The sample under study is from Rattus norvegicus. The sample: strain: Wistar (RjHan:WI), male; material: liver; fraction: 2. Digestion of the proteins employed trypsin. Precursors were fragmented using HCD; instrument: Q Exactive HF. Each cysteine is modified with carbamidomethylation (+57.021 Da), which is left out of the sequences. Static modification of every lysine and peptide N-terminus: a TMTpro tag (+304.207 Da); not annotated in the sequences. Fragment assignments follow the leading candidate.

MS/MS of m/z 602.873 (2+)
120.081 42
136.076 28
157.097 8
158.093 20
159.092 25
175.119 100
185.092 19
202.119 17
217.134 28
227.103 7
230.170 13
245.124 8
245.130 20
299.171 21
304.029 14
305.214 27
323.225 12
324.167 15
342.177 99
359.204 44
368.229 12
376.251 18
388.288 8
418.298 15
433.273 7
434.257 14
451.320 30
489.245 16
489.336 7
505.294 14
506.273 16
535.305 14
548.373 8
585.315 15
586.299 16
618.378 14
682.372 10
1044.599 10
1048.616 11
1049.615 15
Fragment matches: 158.093 -> y1-NH3; 159.092 -> imm W; 175.119 -> y1; 305.214 -> cleaved tag; 376.251 -> b1; 505.294 -> b2; 618.378 -> b3
Candidate: AEIWLIR
Confidence: uncertain, 50%
Other candidates: ALLPSMLR (outside chance, 5%)
The evidence is split between these peptides.
Neutral mass: 1203.731 Da